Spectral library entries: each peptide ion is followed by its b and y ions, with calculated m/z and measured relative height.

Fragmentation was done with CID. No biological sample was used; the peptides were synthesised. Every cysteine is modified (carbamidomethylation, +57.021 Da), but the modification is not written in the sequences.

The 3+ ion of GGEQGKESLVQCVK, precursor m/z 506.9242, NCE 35
- (147.113, 2.0%) y1
- (244.093, 6.0%) b3
- (246.181, 2.0%) y2
- (267.639, 6.0%) y4^2
- (317.173, 34.0%) y5^2
- (343.659, 2.0%) b7^2
- (372.151, 9.0%) b4
- (373.715, 10.0%) y6^2
- (387.175, 8.0%) b8^2
- (406.212, 23.0%) y3
- (417.231, 8.0%) y7^2
- (443.717, 77.0%) b9^2
- (481.752, 5.0%) y8^2
- (493.251, 55.0%) b10^2
- (534.270, 88.0%) y4
- (545.800, 3.0%) y9^2
- (557.268, 35.0%) b6
- (574.311, 29.0%) y10^2
- (633.339, 100.0%) y5
- (637.296, 8.0%) b12^2
- (638.340, 16.0%) y11^2
- (686.310, 31.0%) b7
- (702.861, 8.0%) y12^2
- (746.423, 6.0%) y6
- (773.342, 10.0%) b8
- (833.455, 2.0%) y7
- (886.427, 22.0%) b9
- (985.495, 2.0%) b10

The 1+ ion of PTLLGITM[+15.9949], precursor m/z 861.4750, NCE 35
- (267.101, 9.0%) y2
- (312.192, 6.0%) b3
- (380.185, 2.0%) y3
- (425.276, 12.0%) b4
- (437.206, 15.0%) y4
- (482.297, 34.0%) b5
- (550.291, 23.0%) y5
- (595.381, 100.0%) b6
- (663.375, 17.0%) y6
- (696.429, 48.0%) b7
- (764.422, 2.0%) y7

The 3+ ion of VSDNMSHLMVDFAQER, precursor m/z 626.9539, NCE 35
- (187.108, 2.0%) b2
- (304.162, 4.0%) y2
- (325.666, 6.0%) y5^2
- (383.180, 5.0%) y6^2
- (416.178, 1.0%) b4
- (432.220, 32.0%) y3
- (442.700, 3.0%) b8^2
- (498.234, 2.0%) y8^2
- (503.257, 42.0%) y4
- (508.220, 24.0%) b9^2
- (547.218, 4.0%) b5
- (554.776, 3.0%) y9^2
- (557.755, 23.0%) b10^2
- (615.268, 52.0%) b11^2
- (650.326, 33.0%) y5
- (666.822, 21.0%) y11^2
- (688.802, 19.0%) b12^2
- (724.321, 11.0%) b13^2
- (732.342, 8.0%) y12^2
- (765.353, 60.0%) y6
- (771.309, 3.0%) b7
- (788.350, 5.0%) b14^2
- (789.364, 19.0%) y13^2
- (846.877, 100.0%) y14^2
- (852.871, 5.0%) b15^2
- (864.421, 34.0%) y7
- (884.393, 6.0%) b8
- (890.393, 84.0%) y15^2
- (995.461, 4.0%) y8
- (1015.434, 24.0%) b9
- (1114.502, 7.0%) b10
- (1229.529, 4.0%) b11

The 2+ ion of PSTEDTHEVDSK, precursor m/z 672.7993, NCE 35
- (234.145, 33.0%) y2
- (286.140, 3.0%) b3
- (349.172, 10.0%) y3
- (408.198, 3.0%) y7^2
- (415.182, 7.0%) b4
- (448.240, 17.0%) y4
- (465.712, 2.0%) y8^2
- (498.717, 3.0%) b9^2
- (530.209, 19.0%) b5
- (556.231, 6.0%) b10^2
- (577.283, 19.0%) y5
- (580.757, 19.0%) y10^2
- (599.747, 6.0%) b11^2
- (624.273, 20.0%) y11^2
- (631.257, 5.0%) b6
- (714.342, 18.0%) y6
- (768.316, 11.0%) b7
- (815.389, 32.0%) y7
- (897.358, 15.0%) b8
- (930.416, 25.0%) y8
- (996.427, 26.0%) b9
- (1059.459, 13.0%) y9
- (1111.454, 100.0%) b10
- (1160.507, 14.0%) y10
- (1198.486, 16.0%) b11
- (1247.539, 8.0%) y11

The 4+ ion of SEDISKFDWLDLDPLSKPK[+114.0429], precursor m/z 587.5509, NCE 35
- (217.082, 9.0%) b2
- (229.478, 4.0%) y5^3
- (287.171, 1.0%) y4^2
- (332.109, 7.0%) b3
- (343.713, 6.0%) y5^2
- (358.208, 9.0%) y2
- (392.240, 99.0%) y6^2
- (413.903, 3.0%) y10^3
- (445.193, 5.0%) b4
- (449.753, 9.0%) y7^2
- (461.711, 4.0%) b8^2
- (475.929, 2.0%) y11^3
- (486.303, 6.0%) y3
- (506.295, 4.0%) y8^2
- (514.272, 2.0%) y12^3
- (532.225, 3.0%) b5
- (554.751, 37.0%) b9^2
- (563.809, 19.0%) y9^2
- (573.336, 65.0%) y4
- (605.993, 1.0%) y14^3
- (611.293, 10.0%) b10^2
- (620.351, 8.0%) y10^2
- (635.004, 7.0%) y15^3
- (660.320, 5.0%) b6
- (663.998, 1.0%) b17^3
- (668.806, 13.0%) b11^2
- (672.698, 8.0%) y16^3
- (686.420, 7.0%) y5
- (696.349, 2.0%) b18^3
- (711.041, 100.0%) y17^3
- (713.390, 3.0%) y11^2
- (725.348, 4.0%) b12^2
- (754.055, 2.0%) y18^3
- (770.904, 2.0%) y12^2
- (782.862, 33.0%) b13^2
- (783.472, 65.0%) y6
- (807.388, 2.0%) b7
- (831.388, 25.0%) b14^2
- (887.930, 2.0%) b15^2
- (898.499, 2.0%) y7
- (922.415, 3.0%) b8
- (952.002, 1.0%) y15^2
- (1108.495, 4.0%) b9
- (1221.579, 3.0%) b10

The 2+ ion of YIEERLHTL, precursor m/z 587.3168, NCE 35
- (233.150, 9.7%) y2
- (277.155, 9.7%) b2
- (370.208, 6.5%) y3
- (406.197, 3.2%) b3
- (449.243, 9.7%) y7^2
- (471.246, 41.9%) b7^2
- (505.785, 6.5%) y8^2
- (521.769, 100.0%) b8^2
- (535.240, 6.5%) b4
- (639.394, 6.5%) y5
- (691.341, 6.5%) b5
- (768.436, 12.9%) y6
- (804.425, 12.9%) b6
- (897.479, 41.9%) y7
- (941.484, 25.8%) b7

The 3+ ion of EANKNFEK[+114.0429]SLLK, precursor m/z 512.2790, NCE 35
- (147.113, 4.0%) y1
- (201.087, 2.0%) b2
- (260.197, 15.0%) y2
- (351.729, 21.0%) y5^2
- (373.281, 9.0%) y3
- (416.250, 8.0%) y6^2
- (417.193, 2.0%) b7^2
- (443.225, 6.0%) b4
- (460.313, 42.0%) y4
- (489.785, 18.0%) y7^2
- (538.262, 6.0%) b8^2
- (546.806, 8.0%) y8^2
- (557.268, 4.0%) b5
- (610.854, 13.0%) y9^2
- (638.320, 5.0%) b10^2
- (667.875, 20.0%) y10^2
- (694.862, 8.0%) b11^2
- (702.451, 100.0%) y5
- (703.394, 22.0%) y11^2
- (704.336, 5.0%) b6
- (831.493, 13.0%) y6
- (833.379, 6.0%) b7

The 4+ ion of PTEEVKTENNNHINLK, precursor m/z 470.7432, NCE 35
- (147.113, 3.0%) y1
- (199.108, 6.0%) b2
- (260.197, 3.0%) y2
- (312.695, 7.0%) y5^2
- (328.150, 4.0%) b3
- (342.682, 2.0%) b6^2
- (369.716, 4.0%) y6^2
- (374.240, 7.0%) y3
- (393.206, 3.0%) b7^2
- (399.539, 8.0%) y10^3
- (426.738, 2.0%) y7^2
- (442.237, 10.0%) y11^3
- (457.193, 39.0%) b4
- (465.216, 7.0%) b12^3
- (475.260, 4.0%) y12^3
- (483.759, 11.0%) y8^2
- (487.324, 13.0%) y4
- (502.911, 3.0%) b13^3
- (514.748, 2.0%) b9^2
- (518.274, 5.0%) y13^3
- (540.925, 32.0%) b14^3
- (548.281, 12.0%) y9^2
- (556.261, 20.0%) b5
- (561.288, 24.0%) y14^3
- (571.770, 5.0%) b10^2
- (578.620, 13.0%) b15^3
- (594.971, 61.0%) y15^3
- (598.805, 100.0%) y10^2
- (624.383, 7.0%) y5
- (628.791, 3.0%) b11^2
- (662.852, 10.0%) y11^2
- (684.356, 6.0%) b6
- (697.321, 6.0%) b12^2
- (712.386, 6.0%) y12^2
- (738.426, 2.0%) y6
- (753.863, 3.0%) b13^2
- (776.908, 8.0%) y13^2
- (810.884, 3.0%) b14^2
- (966.512, 1.0%) y8

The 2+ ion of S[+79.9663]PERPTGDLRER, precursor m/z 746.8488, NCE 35
- (304.162, 3.0%) y2
- (550.202, 27.0%) b4
- (573.347, 73.0%) y4
- (595.272, 1.0%) b10^2
- (614.823, 80.0%) y10^2
- (659.793, 5.0%) b11^2
- (663.350, 100.0%) y11^2
- (805.324, 3.0%) b7
- (920.351, 45.0%) b8
- (943.496, 4.0%) y8
- (1318.579, 10.0%) b11